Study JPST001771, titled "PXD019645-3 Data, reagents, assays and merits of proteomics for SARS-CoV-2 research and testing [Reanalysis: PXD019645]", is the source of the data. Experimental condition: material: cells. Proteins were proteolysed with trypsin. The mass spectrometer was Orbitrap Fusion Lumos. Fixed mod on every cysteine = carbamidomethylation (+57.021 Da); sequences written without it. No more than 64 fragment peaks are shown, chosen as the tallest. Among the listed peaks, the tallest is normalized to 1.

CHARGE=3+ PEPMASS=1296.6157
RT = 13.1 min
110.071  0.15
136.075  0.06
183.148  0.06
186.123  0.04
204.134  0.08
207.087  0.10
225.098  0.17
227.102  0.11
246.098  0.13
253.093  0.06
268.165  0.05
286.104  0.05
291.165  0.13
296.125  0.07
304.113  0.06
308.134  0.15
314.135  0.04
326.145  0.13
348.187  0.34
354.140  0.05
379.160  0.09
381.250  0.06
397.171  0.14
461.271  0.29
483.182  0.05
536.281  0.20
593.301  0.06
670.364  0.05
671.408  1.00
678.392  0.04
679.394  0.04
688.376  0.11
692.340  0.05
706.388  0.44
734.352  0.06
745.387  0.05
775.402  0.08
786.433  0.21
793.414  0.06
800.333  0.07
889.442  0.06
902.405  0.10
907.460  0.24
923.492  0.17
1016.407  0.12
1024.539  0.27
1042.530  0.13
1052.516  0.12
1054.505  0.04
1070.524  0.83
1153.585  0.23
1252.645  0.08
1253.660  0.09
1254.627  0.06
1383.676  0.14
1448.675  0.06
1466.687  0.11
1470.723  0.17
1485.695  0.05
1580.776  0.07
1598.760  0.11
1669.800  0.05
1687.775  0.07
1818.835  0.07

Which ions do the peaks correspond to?
H immonium 110.07
Y immonium 136.08
y2-H2O 186.12
y2 204.13
b2-H2O 207.09
b2 225.10
int(PE) 227.10
int(HD) 253.09
int(PIG) 268.17
int(TSD-H2O) 286.10
y3 291.17
int(PES-H2O) 296.13
int(TSD) 304.11
b3-H2O 308.13
int(PES) 314.14
b3 326.15
y4 348.19
int(THD) 354.14
int(PIGI) 381.25
y5 461.27
int(ETHD) 483.18
b5 536.28
b6 593.30
y7 671.41
a7 678.39
b7-H2O 688.38
b7 706.39
b8-H2O 775.40
y8 786.43
b8 793.41
b9-H2O 889.44
b9 907.46
y9 923.49
y10 1024.54
a10 1042.53
b10-H2O 1052.52
b10 1070.52
y11 1153.59
y12 1252.65
b14-H2O 1466.69
y14 1470.72

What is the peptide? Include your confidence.
* HSTPIGISNYPESTIATSDVMSESMVETHDPILGSGK, high

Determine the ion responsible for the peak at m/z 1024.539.
m/z: 1024.539 | Ion: y10 | Description: the last 10 residues (THDPILGSGK), charge 1+

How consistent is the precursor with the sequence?
The mass error is +0.3 ppm, as the calculated m/z is 1296.6153.

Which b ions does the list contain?
b2, b3, b5, b6, b7, b8, b9 and b10.

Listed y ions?
y2, y3, y4, y5, y7, y8, y9, y10, y11, y12 and y14.